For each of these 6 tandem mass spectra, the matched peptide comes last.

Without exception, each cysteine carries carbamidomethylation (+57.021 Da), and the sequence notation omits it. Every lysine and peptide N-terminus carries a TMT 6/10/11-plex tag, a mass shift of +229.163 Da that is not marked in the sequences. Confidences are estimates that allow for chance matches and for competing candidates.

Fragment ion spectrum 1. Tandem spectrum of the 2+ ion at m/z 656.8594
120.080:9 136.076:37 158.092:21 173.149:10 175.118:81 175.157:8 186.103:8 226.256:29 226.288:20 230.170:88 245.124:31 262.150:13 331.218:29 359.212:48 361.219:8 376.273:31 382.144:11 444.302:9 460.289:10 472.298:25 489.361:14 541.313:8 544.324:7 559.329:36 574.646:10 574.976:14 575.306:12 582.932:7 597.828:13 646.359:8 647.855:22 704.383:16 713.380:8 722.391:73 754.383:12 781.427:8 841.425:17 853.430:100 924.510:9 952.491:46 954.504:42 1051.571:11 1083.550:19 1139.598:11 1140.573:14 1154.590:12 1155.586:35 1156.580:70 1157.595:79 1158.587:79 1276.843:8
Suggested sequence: ELSYMVVSR
How sure: secure, 99%
Modified residues: only the fixed ones | Chemical formula: C55[13C]4H98N13[15N]O17S | Bonds covered: 8 of 8 | Organism: Homo sapiens | Measured neutral mass: 1311.704 Da
Assignments: 136.076 -> Imm-Y, 158.092 -> y1-NH3, 175.118 -> y1, 230.170 -> intact tag, 245.124 -> y2-NH3, 262.150 -> y2, 331.218 -> a1, 359.212 -> b1, 361.219 -> y3, 382.144 -> internal-SYM, 444.302 -> a2, 460.289 -> y4, 472.298 -> b2, 541.313 -> b3-H2O, 559.329 -> b3, 647.855 -> prec-H2O^2+, 704.383 -> b4-H2O, 722.391 -> b4, 754.383 -> y6, 841.425 -> y7, 853.430 -> b5, 924.510 -> a6, 952.491 -> b6, 954.504 -> y8, 1051.571 -> b7

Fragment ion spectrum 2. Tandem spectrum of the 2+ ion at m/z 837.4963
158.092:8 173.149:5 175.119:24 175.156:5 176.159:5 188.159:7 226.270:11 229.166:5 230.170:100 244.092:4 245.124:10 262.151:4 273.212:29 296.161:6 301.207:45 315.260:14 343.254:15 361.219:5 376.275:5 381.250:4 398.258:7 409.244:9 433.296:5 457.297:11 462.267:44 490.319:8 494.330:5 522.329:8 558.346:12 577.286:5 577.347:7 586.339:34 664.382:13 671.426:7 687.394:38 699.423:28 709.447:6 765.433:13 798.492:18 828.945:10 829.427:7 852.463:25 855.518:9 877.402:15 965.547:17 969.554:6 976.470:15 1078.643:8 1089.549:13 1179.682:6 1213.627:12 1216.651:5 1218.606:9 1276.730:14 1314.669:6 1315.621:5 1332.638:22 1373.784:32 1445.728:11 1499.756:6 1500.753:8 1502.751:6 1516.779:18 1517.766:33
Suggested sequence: APPTLLSTSSGGK
How sure: secure, 99%
Modified residues: only the fixed ones | Chemical formula: C68[13C]8H130N16[15N]2O23 | Bonds covered: 11 of 12 | Organism: Homo sapiens | Measured neutral mass: 1672.978 Da
Assignments: 230.170 -> intact tag, 273.212 -> a1, 296.161 -> internal-PPT, 301.207 -> b1, 376.275 -> y1, 398.258 -> b2, 409.244 -> internal-PPTL, 433.296 -> y2, 490.319 -> y3, 522.329 -> internal-PPTLL, 577.347 -> y4, 664.382 -> y5, 687.394 -> y12^2+, 709.447 -> b5, 765.433 -> y6, 852.463 -> y7, 965.547 -> y8, 1179.682 -> y10, 1276.730 -> y11, 1373.784 -> y12

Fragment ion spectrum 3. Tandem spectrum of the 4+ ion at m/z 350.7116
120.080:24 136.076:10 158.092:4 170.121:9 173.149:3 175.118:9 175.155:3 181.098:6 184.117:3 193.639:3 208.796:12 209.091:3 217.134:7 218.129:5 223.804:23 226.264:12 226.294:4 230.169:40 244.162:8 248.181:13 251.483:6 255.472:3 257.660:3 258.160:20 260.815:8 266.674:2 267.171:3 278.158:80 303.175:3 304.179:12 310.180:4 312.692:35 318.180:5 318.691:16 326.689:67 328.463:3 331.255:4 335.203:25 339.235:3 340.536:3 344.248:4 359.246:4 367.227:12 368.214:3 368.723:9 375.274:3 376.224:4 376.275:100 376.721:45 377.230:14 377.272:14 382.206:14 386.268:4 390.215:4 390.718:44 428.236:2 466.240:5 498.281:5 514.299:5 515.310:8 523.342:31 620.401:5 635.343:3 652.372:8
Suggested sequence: REHQPFK
How sure: secure, 98%
Modified residues: only the fixed ones | Chemical formula: C58[13C]8H104N16[15N]2O15 | Bonds covered: 6 of 6 | Organism: Homo sapiens | Measured neutral mass: 1398.817 Da
Assignments: 120.080 -> Imm-F, 193.639 -> b1^2+, 218.129 -> b3^3+, 230.169 -> intact tag, 258.160 -> b2^2+, 260.815 -> b4^3+, 318.180 -> b3-NH3^2+, 326.689 -> b3^2+, 359.246 -> y1-NH3, 376.275 -> y1, 382.206 -> b4-NH3^2+, 386.268 -> b1, 390.718 -> b4^2+, 498.281 -> b2-NH3, 515.310 -> b2, 523.342 -> y2, 620.401 -> y3, 635.343 -> b3-NH3, 652.372 -> b3

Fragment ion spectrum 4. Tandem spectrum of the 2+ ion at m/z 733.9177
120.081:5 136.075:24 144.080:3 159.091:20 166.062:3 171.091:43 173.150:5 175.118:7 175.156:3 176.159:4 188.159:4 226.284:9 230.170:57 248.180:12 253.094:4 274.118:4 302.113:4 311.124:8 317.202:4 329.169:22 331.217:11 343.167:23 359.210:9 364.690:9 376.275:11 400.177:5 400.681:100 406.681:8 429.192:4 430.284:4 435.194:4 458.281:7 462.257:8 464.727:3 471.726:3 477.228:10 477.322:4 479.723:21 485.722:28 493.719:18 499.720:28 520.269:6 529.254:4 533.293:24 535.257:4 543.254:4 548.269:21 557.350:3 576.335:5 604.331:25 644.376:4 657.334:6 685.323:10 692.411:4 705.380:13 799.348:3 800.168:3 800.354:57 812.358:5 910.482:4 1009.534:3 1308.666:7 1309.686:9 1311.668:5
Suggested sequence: EVVSMGTGTK
How sure: probable, 90%
Modified residues: only the fixed ones | Chemical formula: C57[13C]8H113N13[15N]2O20S | Bonds covered: 7 of 9 | Organism: Homo sapiens | Measured neutral mass: 1465.821 Da
Assignments: 230.170 -> intact tag, 331.217 -> a1, 359.210 -> b1, 376.275 -> y1, 430.284 -> a2, 458.281 -> b2, 477.322 -> y2, 557.350 -> b3, 644.376 -> b4, 692.411 -> y5, 910.482 -> y7

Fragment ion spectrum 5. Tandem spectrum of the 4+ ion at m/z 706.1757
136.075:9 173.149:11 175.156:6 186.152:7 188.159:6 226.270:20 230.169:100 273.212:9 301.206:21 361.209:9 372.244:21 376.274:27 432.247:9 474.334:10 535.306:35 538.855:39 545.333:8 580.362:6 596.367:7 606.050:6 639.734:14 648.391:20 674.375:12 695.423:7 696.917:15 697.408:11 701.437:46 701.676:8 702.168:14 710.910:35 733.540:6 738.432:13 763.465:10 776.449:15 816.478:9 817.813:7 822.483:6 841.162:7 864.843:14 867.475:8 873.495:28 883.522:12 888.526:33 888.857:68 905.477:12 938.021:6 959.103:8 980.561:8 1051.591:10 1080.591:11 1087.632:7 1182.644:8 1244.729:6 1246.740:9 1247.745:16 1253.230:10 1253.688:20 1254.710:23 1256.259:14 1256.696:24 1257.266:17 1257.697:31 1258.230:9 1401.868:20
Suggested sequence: AAYLQETGKPLDETLKK
How sure: secure, 99%
Modified residues: only the fixed ones | Chemical formula: C117[13C]16H221N25[15N]4O36 | Bonds covered: 13 of 16 | Organism: Homo sapiens | Measured neutral mass: 2820.674 Da
Assignments: 136.075 -> Imm-Y, 230.169 -> intact tag, 273.212 -> a1, 301.206 -> b1, 372.244 -> b2, 376.274 -> y1, 474.334 -> y4^2+, 535.306 -> b3, 538.855 -> y5^2+, 596.367 -> y6^2+, 606.050 -> y10^3+, 639.734 -> y11^3+, 648.391 -> b4, 701.437 -> y8^2+, 701.676 -> prec-H2O^4+, 710.910 -> b9^2+, 733.540 -> y2, 776.449 -> b5, 841.162 -> y16^3+, 873.495 -> b12^2+, 938.021 -> b13^2+, 959.103 -> y11^2+, 1401.868 -> y8

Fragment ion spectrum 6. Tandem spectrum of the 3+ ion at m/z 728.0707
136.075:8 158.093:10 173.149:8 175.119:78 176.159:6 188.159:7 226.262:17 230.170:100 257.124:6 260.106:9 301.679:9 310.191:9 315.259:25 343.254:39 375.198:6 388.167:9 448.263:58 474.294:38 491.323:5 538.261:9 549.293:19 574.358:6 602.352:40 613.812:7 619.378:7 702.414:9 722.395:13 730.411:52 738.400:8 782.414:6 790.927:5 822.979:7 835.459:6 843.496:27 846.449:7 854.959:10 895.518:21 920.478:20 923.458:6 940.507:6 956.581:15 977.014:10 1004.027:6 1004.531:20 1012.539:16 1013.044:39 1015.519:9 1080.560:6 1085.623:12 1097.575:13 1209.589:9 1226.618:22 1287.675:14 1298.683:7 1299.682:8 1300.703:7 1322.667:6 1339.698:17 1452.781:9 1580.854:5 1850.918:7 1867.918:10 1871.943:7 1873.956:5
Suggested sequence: LMQQLLESDKYAER
How sure: secure, 99%
Modified residues: only the fixed ones | Chemical formula: C90[13C]8H162N22[15N]2O29S | Bonds covered: 11 of 13 | Organism: Homo sapiens | Measured neutral mass: 2181.190 Da
Assignments: 136.075 -> Imm-Y, 158.093 -> y1-NH3, 175.119 -> y1, 230.170 -> intact tag, 257.124 -> internal-QQ, 260.106 -> internal-MQ, 315.259 -> a1, 343.254 -> b1, 375.198 -> y3, 388.167 -> internal-MQQ, 448.263 -> y5^2+, 474.294 -> b2, 538.261 -> y4, 549.293 -> y7^2+, 574.358 -> a3, 602.352 -> b3, 613.812 -> y8^2+, 702.414 -> a4, 722.395 -> prec-NH3^3+, 730.411 -> b4, 782.414 -> y11-NH3^2+, 790.927 -> y11^2+, 822.979 -> b10^2+, 843.496 -> b5, 846.449 -> y12-NH3^2+, 854.959 -> y12^2+, 895.518 -> y5, 920.478 -> y13^2+, 956.581 -> b6, 1080.560 -> y7-NH3, 1085.623 -> b7, 1097.575 -> y7, 1209.589 -> y8-NH3, 1226.618 -> y8, 1287.675 -> b9, 1322.667 -> y9-NH3, 1339.698 -> y9, 1452.781 -> y10, 1580.854 -> y11

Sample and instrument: Sampled organism(s): Homo sapiens. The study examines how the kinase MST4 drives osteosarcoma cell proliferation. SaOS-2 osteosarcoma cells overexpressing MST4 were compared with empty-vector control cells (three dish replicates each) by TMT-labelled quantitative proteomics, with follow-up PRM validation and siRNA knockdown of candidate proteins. Conditions of this sample: strain: SaOS-2; material: osteosarcoma cells; tmt mix: MST4 overexpression and empty vector control, three replicates each. Digestion was done with trypsin. Instrument used: Orbitrap Fusion. Fragmentation used: HCD.